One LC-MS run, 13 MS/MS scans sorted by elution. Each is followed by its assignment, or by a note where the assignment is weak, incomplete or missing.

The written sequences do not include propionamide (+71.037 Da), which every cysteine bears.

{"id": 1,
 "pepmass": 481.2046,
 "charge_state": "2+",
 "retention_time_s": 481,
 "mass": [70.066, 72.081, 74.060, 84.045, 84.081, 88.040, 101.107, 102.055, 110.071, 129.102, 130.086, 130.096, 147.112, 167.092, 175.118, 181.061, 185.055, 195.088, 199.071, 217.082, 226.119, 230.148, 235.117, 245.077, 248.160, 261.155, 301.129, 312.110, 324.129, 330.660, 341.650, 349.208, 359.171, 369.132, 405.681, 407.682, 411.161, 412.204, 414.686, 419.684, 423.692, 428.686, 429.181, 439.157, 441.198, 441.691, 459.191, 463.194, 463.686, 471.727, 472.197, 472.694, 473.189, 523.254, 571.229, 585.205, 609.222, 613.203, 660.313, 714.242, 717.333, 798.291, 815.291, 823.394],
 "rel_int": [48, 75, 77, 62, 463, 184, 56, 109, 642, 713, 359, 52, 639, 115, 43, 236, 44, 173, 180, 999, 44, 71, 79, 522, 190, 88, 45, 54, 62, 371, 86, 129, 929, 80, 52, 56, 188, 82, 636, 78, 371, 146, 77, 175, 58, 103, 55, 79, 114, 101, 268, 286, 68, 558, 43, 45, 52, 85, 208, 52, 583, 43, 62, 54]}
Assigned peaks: [(74.060, "imm(T)"), (84.045, "imm(E-H2O)"), (84.081, "imm(K-NH3)"), (88.040, "a1"), (101.107, "imm(K)"), (102.055, "imm(E)"), (110.071, "imm(H)"), (129.102, "y1-H2O"), (130.086, "y1-NH3"), (147.112, "y1"), (167.092, "int GH-CO"), (195.088, "int GH"), (217.082, "a2"), (230.148, "y2-H2O"), (245.077, "b2"), (248.160, "y2"), (312.110, "int HC"), (324.129, "int EGH"), (330.660, "y5^2+"), (349.208, "y3"), (359.171, "y6^2+"), (369.132, "int GHC"), (411.161, "a4"), (414.686, "y7-H2O^2+"), (423.692, "y7^2+"), (439.157, "b4"), (472.197, "prec-H2O^2+"), (472.694, "prec-NH3^2+"), (523.254, "y4"), (585.205, "a5"), (613.203, "b5"), (660.313, "y5"), (717.333, "y6"), (815.291, "b7")]
Matches:
  DEGHCTTK, probability 0.99
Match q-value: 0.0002

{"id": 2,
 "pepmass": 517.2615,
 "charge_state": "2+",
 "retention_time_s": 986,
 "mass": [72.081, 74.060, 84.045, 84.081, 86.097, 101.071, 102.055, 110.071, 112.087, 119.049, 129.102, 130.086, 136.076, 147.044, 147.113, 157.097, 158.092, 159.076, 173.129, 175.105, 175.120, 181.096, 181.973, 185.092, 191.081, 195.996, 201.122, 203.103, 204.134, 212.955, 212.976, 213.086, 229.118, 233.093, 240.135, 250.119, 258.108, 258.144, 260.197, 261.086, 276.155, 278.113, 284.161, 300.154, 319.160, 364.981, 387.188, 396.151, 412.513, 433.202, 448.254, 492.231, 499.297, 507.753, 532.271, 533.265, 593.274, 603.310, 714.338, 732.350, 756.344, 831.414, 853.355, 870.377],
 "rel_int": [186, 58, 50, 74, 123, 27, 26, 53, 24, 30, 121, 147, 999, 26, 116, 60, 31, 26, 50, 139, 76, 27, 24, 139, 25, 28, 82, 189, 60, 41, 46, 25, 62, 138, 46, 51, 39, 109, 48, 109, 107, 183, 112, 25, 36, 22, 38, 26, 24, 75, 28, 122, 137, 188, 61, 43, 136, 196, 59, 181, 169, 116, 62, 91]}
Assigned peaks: [(72.081, "imm(V)"), (74.060, "a1"), (84.045, "imm(E-H2O)"), (84.081, "imm(K-NH3)"), (102.055, "imm(E)"), (129.102, "y1-H2O"), (130.086, "y1-NH3"), (147.113, "y1"), (175.105, "a2"), (185.092, "b2-H2O"), (203.103, "b2"), (204.134, "y2"), (284.161, "b3-H2O"), (300.154, "int VEA"), (319.160, "y3"), (433.202, "y4"), (532.271, "y5"), (603.310, "y6"), (714.338, "y7-H2O"), (732.350, "y7"), (831.414, "y8"), (870.377, "b9-NH3")]
Matches:
  TTVEAVNDGK, probability 0.99
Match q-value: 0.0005

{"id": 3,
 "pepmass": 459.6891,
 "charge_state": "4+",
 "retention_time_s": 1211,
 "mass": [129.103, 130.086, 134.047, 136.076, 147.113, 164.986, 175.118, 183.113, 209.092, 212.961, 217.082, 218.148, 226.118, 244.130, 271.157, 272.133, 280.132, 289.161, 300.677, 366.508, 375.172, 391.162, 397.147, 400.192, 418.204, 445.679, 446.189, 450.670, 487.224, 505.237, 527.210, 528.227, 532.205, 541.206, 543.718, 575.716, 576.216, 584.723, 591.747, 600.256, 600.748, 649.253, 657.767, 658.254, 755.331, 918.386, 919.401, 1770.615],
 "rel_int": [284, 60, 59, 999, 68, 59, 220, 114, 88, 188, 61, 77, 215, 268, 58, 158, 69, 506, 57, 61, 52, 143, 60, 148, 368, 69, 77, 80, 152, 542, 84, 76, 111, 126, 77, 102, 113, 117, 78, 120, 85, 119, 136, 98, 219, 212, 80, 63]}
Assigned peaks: [(136.076, "imm(Y)"), (175.118, "y1"), (217.082, "int SE"), (226.118, "b2-H2O"), (244.130, "b2"), (272.133, "y2-NH3"), (289.161, "y2"), (391.162, "b3"), (397.147, "int N[+0.9840]GSH"), (400.192, "y3-H2O"), (418.204, "y3"), (450.670, "b8-H2O^2+"), (487.224, "y4-H2O"), (505.237, "y4"), (528.227, "y8^2+"), (532.205, "b9-H2O^2+"), (541.206, "b9^2+"), (575.716, "b10-H2O^2+"), (576.216, "b10-NH3^2+"), (584.723, "b10^2+"), (591.747, "y10-NH3^2+"), (600.256, "y10^2+"), (649.253, "y11-NH3^2+"), (657.767, "y11^2+"), (755.331, "y6"), (918.386, "y7")]
Matches:
  DKM[+15.9949]MN[+0.9840]GSHYSYSENR, probability 0.55
  DKMM[+15.9949]N[+0.9840]GSHYSYSENR, probability 0.40
These differ only in where the modification sits.

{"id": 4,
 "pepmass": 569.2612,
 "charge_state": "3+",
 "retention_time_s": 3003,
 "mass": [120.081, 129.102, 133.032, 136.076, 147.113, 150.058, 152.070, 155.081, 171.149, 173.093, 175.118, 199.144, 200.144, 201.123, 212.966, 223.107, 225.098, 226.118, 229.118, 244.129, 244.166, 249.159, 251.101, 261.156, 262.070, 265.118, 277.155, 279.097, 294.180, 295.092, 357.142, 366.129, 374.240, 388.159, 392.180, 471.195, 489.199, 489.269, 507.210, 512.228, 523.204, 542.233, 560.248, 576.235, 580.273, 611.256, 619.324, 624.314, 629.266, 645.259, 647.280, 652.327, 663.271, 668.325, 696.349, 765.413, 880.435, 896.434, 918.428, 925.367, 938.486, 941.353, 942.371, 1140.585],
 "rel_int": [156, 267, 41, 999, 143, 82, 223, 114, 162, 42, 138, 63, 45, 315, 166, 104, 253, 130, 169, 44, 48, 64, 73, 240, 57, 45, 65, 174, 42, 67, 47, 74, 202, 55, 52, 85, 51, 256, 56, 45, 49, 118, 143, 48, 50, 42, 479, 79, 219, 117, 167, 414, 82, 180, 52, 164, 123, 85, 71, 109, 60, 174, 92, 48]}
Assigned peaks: -
Matches: not identified

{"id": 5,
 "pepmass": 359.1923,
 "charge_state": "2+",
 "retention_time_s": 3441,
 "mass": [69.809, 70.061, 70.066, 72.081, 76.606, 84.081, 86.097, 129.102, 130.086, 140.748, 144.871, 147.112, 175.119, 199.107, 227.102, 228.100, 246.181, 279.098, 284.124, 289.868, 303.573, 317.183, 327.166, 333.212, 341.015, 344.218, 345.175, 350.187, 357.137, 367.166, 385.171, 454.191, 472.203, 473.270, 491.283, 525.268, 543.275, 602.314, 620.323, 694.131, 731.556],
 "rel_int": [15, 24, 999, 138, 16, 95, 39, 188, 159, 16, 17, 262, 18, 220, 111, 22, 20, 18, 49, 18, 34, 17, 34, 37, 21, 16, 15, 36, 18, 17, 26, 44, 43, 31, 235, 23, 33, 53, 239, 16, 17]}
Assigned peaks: [(70.066, "imm(P)"), (72.081, "imm(V)"), (84.081, "imm(K-NH3)"), (129.102, "y1-H2O"), (130.086, "y1-NH3"), (147.112, "y1"), (199.107, "a2"), (227.102, "b2"), (246.181, "y2"), (284.124, "b3"), (333.212, "y3"), (345.175, "int GTSV"), (350.187, "prec-H2O^2+"), (385.171, "b4"), (454.191, "b5-H2O"), (472.203, "b5"), (473.270, "y5-H2O"), (491.283, "y5"), (602.314, "y6-H2O"), (620.323, "y6")]
Matches:
  PEGTSVK, probability 0.99
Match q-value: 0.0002

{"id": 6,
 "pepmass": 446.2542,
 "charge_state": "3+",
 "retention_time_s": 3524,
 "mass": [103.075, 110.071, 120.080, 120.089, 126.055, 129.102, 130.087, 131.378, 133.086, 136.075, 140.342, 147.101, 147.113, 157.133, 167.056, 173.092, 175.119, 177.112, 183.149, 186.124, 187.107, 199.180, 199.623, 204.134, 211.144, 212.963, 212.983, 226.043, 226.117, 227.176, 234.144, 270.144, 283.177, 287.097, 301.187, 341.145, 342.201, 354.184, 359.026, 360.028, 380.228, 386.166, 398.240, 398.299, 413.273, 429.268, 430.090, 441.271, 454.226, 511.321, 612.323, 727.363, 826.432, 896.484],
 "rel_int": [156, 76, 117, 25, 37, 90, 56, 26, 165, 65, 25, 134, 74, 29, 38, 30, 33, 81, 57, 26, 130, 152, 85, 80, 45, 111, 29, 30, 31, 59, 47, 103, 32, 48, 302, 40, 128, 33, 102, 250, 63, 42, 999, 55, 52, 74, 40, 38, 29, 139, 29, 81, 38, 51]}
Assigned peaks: [(129.102, "y1-H2O"), (130.087, "y1-NH3"), (147.113, "y1"), (183.149, "int LP-CO"), (186.124, "y2-H2O"), (187.107, "y2-NH3"), (199.180, "a2"), (199.623, "y4^2+"), (204.134, "y2"), (211.144, "int LP"), (227.176, "b2"), (283.177, "y3-H2O"), (287.097, "int N[+0.9840]GN"), (301.187, "y3"), (342.201, "b3"), (380.228, "y4-H2O"), (386.166, "int VN[+0.9840]GN"), (398.240, "y4"), (413.273, "a4"), (441.271, "b4"), (511.321, "y5"), (727.363, "b7"), (826.432, "b8"), (896.484, "y9")]
Matches:
  ILDVN[+0.9840]GNVLPPGK, probability 0.80
  ILDVNGN[+0.9840]VLPPGK, probability 0.15
These differ only in where the modification sits.

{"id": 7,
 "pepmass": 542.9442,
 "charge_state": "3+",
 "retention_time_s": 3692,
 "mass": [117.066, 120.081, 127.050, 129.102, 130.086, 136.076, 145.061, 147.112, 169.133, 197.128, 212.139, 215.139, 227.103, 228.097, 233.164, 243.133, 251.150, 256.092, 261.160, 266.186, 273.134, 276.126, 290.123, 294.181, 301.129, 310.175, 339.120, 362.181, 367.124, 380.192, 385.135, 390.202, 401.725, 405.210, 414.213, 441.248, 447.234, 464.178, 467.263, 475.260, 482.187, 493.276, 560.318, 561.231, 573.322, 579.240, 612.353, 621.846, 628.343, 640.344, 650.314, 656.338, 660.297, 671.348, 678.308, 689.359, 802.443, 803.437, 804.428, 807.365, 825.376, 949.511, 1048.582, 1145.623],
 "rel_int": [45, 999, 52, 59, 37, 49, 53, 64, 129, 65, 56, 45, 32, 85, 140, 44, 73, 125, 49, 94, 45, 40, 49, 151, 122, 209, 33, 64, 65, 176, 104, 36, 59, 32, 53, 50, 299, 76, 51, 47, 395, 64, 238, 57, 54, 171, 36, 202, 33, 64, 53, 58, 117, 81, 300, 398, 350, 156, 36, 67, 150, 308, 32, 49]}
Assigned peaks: [(117.066, "a2"), (120.081, "imm(F)"), (127.050, "b2-H2O"), (129.102, "y1-H2O"), (130.086, "y1-NH3"), (136.076, "imm(Y)"), (145.061, "b2"), (147.112, "y1"), (169.133, "int PV-CO"), (197.128, "int PV"), (215.139, "int LE-CO"), (233.164, "int FL-CO"), (243.133, "int LE"), (251.150, "int IH"), (256.092, "b3-H2O"), (261.160, "int FL"), (273.134, "int HY-CO"), (294.181, "int PPV"), (301.129, "int HY"), (310.175, "y2"), (362.181, "int EIH-H2O"), (367.124, "b4-H2O"), (380.192, "int EIH"), (385.135, "b4"), (390.202, "int FLE"), (401.725, "y6^2+"), (405.210, "int E[-18.0106]PPV"), (414.213, "int IHY"), (441.248, "int PPVF"), (447.234, "y3"), (464.178, "b5-H2O"), (475.260, "y7^2+"), (482.187, "b5"), (493.276, "int LEIH"), (560.318, "y4"), (561.231, "b6-H2O"), (573.322, "y9^2+"), (579.240, "b6"), (621.846, "y10^2+"), (650.314, "b12-H2O^2+"), (660.297, "b7-H2O"), (671.348, "y5-H2O"), (678.308, "b7"), (689.359, "y5"), (802.443, "y6"), (807.365, "b8-H2O"), (825.376, "b8"), (949.511, "y7"), (1048.582, "y8"), (1145.623, "y9")]
Matches:
  GSEE[-18.0106]PPVFLEIHYK, probability 0.50
  GSE[-18.0106]EPPVFLEIHYK, probability 0.30
  GS[-18.0106]EEPPVFLEIHYK, probability 0.10
These differ only in where the modification sits.

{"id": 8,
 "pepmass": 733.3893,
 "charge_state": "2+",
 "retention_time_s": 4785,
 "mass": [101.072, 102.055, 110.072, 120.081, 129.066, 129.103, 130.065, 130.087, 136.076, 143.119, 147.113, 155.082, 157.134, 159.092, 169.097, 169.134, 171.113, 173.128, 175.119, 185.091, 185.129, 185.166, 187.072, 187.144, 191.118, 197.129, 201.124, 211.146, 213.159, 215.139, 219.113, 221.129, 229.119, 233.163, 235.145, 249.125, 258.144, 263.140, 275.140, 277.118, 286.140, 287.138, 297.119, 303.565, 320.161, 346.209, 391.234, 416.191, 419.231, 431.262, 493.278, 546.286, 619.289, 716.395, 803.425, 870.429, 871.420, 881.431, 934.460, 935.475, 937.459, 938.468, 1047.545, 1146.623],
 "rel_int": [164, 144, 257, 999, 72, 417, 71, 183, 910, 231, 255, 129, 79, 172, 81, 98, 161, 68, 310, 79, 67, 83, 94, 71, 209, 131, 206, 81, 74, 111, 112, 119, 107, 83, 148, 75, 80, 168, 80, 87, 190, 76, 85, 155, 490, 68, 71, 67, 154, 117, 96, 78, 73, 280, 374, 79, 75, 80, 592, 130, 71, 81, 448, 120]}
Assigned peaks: [(129.103, "a2"), (136.076, "imm(Y)"), (175.119, "y1"), (258.144, "int SGL"), (286.140, "int GLD"), (320.161, "b3"), (391.234, "a4"), (419.231, "b4"), (431.262, "y3"), (546.286, "y4"), (716.395, "y6"), (803.425, "y7"), (934.460, "y8"), (1047.545, "y9"), (1146.623, "y10")]
Matches:
  GVYVLMSGLDLE[+14.0157]R, probability 0.85
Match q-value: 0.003

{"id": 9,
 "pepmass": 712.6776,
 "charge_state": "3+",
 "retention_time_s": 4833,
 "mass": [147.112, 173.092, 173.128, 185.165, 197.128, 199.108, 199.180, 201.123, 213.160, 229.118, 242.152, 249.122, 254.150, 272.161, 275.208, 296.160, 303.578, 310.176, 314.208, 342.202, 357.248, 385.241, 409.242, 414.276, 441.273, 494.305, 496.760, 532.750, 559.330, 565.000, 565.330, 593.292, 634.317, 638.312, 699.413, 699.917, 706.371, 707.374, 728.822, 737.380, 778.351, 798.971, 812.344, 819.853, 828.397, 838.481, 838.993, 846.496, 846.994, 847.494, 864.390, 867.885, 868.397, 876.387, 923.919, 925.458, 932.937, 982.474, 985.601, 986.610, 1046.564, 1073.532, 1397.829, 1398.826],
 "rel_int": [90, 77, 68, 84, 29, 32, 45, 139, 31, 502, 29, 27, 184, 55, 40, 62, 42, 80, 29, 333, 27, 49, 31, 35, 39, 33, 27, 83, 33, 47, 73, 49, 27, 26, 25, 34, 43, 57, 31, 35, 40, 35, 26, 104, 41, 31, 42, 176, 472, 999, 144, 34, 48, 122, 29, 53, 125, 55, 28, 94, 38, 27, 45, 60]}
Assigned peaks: [(147.112, "y1"), (173.092, "b2"), (254.150, "b3-H2O"), (272.161, "b3"), (310.176, "y2"), (314.208, "int TVL"), (357.248, "a4"), (385.241, "b4"), (409.242, "y3"), (638.312, "y5"), (737.380, "y6"), (819.853, "y14^2+"), (867.885, "y15-NH3^2+"), (876.387, "y15^2+"), (923.919, "y16-H2O^2+"), (925.458, "y8"), (932.937, "y16^2+"), (982.474, "y17^2+")]
Matches:
  ATVLLADINDFSTVNDVYK with a calcium ion in place of two protons (+37.947 Da) (unlocalised), probability 0.90

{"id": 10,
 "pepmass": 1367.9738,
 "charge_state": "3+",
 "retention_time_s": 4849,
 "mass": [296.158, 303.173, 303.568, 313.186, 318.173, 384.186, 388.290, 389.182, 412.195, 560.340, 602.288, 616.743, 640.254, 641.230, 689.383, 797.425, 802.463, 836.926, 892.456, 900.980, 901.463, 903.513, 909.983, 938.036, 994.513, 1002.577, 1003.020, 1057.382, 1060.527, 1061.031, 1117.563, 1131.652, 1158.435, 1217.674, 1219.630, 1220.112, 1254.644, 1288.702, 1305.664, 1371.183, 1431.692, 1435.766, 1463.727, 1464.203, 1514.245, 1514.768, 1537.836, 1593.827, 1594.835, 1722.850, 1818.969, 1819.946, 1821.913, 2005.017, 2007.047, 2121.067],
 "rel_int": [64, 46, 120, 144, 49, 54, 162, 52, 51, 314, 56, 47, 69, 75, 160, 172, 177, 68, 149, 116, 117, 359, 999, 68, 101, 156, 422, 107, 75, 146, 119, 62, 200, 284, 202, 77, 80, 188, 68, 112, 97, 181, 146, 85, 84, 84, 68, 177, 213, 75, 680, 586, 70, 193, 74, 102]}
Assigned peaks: [(296.158, "b3-NH3"), (313.186, "b3"), (384.186, "int PQGT"), (388.290, "y3"), (412.195, "int WPQ"), (560.340, "y5"), (602.288, "int PQGTFA"), (640.254, "b6-H2O"), (641.230, "b6-NH3"), (689.383, "y6"), (797.425, "y15^2+"), (802.463, "y7"), (900.980, "y17-H2O^2+"), (901.463, "y17-NH3^2+"), (903.513, "y8"), (909.983, "y17^2+"), (994.513, "y18-NH3^2+"), (1002.577, "y9"), (1003.020, "y18^2+"), (1057.382, "b9-NH3"), (1060.527, "y19^2+"), (1061.031, "y19^2+ isotope"), (1158.435, "b10-NH3"), (1217.674, "y11"), (1254.644, "y23^2+"), (1288.702, "y12"), (1435.766, "y13"), (1593.827, "y15"), (1594.835, "y15 isotope"), (1818.969, "y17"), (2005.017, "y18")]
Matches:
  QAIDDDCNQTGQMTAGFLDWPQGTFASQVTLEGDKIK picked at isotope +2, probability 0.65
  QAIDDDCNQTGQ[+0.9840]MTAGFLDWPQGTFASQVTLEGDKIK picked at isotope +1, probability 0.20
The extra dalton could be deamidation or an isotope peak.

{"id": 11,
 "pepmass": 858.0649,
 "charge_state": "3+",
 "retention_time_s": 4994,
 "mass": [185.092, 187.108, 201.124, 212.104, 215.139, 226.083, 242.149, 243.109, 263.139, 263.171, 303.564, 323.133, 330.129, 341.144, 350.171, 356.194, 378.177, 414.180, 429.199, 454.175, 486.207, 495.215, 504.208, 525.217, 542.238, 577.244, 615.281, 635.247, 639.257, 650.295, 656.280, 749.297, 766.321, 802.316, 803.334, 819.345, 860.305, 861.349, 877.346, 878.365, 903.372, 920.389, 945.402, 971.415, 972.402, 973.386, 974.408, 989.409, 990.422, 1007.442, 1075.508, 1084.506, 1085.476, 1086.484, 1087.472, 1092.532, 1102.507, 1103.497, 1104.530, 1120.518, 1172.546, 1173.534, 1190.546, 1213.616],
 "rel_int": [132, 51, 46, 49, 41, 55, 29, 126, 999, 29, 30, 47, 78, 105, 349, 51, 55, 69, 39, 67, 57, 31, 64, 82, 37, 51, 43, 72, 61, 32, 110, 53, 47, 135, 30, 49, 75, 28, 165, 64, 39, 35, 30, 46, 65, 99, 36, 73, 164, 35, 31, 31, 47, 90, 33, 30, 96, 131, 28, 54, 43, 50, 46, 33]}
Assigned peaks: [(185.092, "int SP"), (201.124, "int SI"), (212.104, "int NP"), (226.083, "b2-NH3"), (242.149, "int QL"), (243.109, "b2"), (263.139, "y2"), (323.133, "b3-NH3"), (341.144, "int PNE"), (350.171, "y3"), (356.194, "int NQL"), (414.180, "int NPMA"), (454.175, "b4-NH3"), (504.208, "int PNEY"), (525.217, "b5-NH3"), (542.238, "b5"), (577.244, "int PMANY"), (635.247, "int PNEYM"), (639.257, "b6-NH3"), (656.280, "b6"), (749.297, "int PNEYMN"), (802.316, "b7-NH3"), (819.345, "b7"), (903.372, "b8-NH3"), (920.389, "b8"), (989.409, "b9-H2O"), (1007.442, "b9"), (1102.507, "b10-H2O"), (1103.497, "b10-NH3"), (1120.518, "b10")]
Matches:
  QNPMANYTSIPNEYMNQLISPF, probability 0.90
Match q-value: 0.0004

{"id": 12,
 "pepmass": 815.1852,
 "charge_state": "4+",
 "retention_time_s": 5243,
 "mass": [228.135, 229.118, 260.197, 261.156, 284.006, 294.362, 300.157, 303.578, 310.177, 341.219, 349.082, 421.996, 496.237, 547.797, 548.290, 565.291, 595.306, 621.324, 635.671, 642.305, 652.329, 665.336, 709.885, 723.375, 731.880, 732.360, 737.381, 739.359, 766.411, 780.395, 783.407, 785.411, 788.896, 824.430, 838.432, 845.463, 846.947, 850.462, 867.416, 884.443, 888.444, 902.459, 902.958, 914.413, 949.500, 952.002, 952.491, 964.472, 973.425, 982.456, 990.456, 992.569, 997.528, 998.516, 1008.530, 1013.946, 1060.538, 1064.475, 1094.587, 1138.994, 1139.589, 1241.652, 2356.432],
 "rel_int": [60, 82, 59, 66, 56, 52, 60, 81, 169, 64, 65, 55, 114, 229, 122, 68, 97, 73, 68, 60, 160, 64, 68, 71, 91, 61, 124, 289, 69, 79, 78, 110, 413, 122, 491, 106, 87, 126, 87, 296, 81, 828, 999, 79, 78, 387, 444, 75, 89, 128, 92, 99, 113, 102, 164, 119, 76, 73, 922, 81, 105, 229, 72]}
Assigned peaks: [(228.135, "int VQ"), (229.118, "int LD"), (310.177, "y2"), (341.219, "int QVL"), (547.797, "y9^2+"), (621.324, "y10^2+"), (723.375, "b14-NH3^2+"), (731.880, "b14^2+"), (737.381, "y6"), (780.395, "b16-NH3^2+"), (788.896, "b16^2+"), (838.432, "b17^2+"), (850.462, "b8"), (867.416, "y7-NH3"), (884.443, "y7"), (902.459, "b18^2+"), (902.958, "b18^2+ isotope"), (952.002, "b19^2+"), (997.528, "y8"), (1008.530, "b10"), (1094.587, "y9"), (1139.589, "b11"), (1241.652, "y10")]
Matches:
  AVLTHSIQSAMHSVGGVQVLFPLFAQLDYK picked at isotope +1, probability 0.90
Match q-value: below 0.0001

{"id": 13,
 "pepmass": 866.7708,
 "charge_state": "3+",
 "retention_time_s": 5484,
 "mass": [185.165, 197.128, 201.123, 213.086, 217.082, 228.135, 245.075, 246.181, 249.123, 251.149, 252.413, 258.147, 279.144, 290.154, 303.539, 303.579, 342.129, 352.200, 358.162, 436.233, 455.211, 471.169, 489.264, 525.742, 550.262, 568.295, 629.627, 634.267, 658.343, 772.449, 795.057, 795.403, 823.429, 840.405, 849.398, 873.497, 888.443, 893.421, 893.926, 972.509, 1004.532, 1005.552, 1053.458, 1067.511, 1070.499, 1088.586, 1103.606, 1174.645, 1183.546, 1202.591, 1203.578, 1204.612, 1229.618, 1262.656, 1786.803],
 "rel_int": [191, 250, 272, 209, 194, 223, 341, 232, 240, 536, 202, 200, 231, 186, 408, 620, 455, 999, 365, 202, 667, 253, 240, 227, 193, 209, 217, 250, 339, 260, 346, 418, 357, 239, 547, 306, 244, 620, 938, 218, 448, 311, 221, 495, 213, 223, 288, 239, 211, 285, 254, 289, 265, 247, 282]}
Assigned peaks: [(197.128, "y3^2+"), (228.135, "int IGG"), (246.181, "y2"), (342.129, "int PDE"), (352.200, "b3"), (471.169, "int PDEE"), (568.295, "b10-H2O^2+"), (823.429, "y7"), (888.443, "b16^2+"), (893.926, "y16^2+"), (1067.511, "y19^2+"), (1203.578, "y11"), (1786.803, "y16")]
Matches:
  TIHLTFVPDEEIGGHQ[+0.9840]GMELFVK, probability 0.35
  TIHLTFVPDEEIGGHQGMELFVK picked at isotope +1, probability 0.10
The extra dalton could be deamidation or an isotope peak.

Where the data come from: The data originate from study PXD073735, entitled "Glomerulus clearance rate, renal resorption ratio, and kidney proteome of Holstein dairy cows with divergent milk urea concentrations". Taxon: Bos taurus. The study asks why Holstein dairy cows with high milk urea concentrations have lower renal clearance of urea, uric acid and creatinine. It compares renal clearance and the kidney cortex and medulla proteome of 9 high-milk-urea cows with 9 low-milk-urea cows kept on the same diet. The sample: strain: German Holstein; material: kidney cortex and medulla; medium: total mixed ration, 15% crude protein. Digestion was done with trypsin. Data acquired on Q Exactive HF.